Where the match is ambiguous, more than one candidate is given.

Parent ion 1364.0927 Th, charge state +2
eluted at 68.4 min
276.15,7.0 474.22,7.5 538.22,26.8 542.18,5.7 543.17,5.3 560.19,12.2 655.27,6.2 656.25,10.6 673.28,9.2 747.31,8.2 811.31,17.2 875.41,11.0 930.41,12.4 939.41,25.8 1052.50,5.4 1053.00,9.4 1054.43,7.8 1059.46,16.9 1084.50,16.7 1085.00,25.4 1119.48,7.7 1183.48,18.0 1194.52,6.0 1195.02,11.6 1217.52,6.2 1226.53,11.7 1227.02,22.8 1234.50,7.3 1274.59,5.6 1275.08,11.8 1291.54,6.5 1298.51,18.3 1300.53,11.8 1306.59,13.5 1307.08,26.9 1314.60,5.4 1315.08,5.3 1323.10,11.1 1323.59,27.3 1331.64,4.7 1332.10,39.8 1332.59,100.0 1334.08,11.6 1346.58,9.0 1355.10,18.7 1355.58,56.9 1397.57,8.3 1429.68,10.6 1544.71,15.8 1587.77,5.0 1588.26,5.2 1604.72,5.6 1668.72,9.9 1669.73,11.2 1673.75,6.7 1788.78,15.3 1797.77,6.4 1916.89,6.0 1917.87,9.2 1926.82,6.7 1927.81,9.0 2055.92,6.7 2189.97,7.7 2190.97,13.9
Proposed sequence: DGNTGDIKEEGTLVDEDKGTDM[+15.9949]DEK
Confidence: secure, 99%
PTMs: oxidation on M22
Chemical formula: C108H175N29O51S
Calculated monoisotopic mass: 2726.1712 Da
Error: -0.1 ppm
Matched intensity: 68%
Backbone bonds with an ion: 15 of 24
Neutral mass: 2726.171 Da
Labelled peaks: 276.15 is y2 | 474.22 is y4-64 | 538.22 is y4 | 542.18 is b6-18 | 543.17 is b6-17 | 560.19 is b6 | 655.27 is b7-18 | 656.25 is b7-17 | 673.28 is b7 | 747.31 is y13-17^2 | 811.31 is y7 | 875.41 is y8-64 | 930.41 is b9 | 939.41 is y8 | 1052.50 is y19-64^2 | 1053.00 is y19-64^2+i | 1054.43 is y9 | 1059.46 is b10 | 1084.50 is y19^2 | 1085.00 is y19^2+i | 1119.48 is y10-64 | 1183.48 is y10 | 1217.52 is b12 | 1226.53 is b23^2 | 1227.02 is b23^2+i | 1234.50 is y11-64 | 1298.51 is y11 | 1306.59 is y24^2 | 1307.08 is y24^2+i | 1355.10 is p-18^2 | 1355.58 is p-17^2 | 1397.57 is y12 | 1429.68 is b14 | 1544.71 is b15 | 1604.72 is y15-64 | 1668.72 is y15 | 1669.73 is y15+i | 1673.75 is b16 | 1788.78 is b17 | 1797.77 is y16 | 1916.89 is b18 | 1917.87 is b18+i | 1926.82 is y17 | 1927.81 is y17+i | 2189.97 is b21 | 2190.97 is b21+i

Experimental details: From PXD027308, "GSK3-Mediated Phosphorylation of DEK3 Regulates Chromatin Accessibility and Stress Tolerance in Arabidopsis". Source organism: Arabidopsis thaliana. Sample conditions: material: seedling nuclei; time: 10 days old; genotype: DEK3-GFP wild type; treatment: GFP immunoprecipitation; extract: anti-GFP pull-down of cross-linked nuclear extract. Proteins were proteolysed with trypsin. MS2 spectra: HCD, acquired on Q Exactive.